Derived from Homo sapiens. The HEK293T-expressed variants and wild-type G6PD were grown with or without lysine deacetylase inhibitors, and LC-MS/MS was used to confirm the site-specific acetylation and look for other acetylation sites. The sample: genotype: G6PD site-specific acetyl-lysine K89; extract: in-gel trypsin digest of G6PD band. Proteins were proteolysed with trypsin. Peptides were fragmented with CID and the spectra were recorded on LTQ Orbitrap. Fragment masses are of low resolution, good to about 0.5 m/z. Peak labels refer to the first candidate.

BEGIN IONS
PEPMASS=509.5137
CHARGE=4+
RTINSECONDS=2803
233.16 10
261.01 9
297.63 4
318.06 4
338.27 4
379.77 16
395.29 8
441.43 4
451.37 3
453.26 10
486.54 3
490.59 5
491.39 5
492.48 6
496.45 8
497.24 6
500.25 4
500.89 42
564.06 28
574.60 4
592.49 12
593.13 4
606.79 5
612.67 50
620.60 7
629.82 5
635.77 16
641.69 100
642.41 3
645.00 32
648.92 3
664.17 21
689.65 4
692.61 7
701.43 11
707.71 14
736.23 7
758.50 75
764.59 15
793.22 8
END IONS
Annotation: none made
Interpretation: none found
Observed mass: 2034.026 Da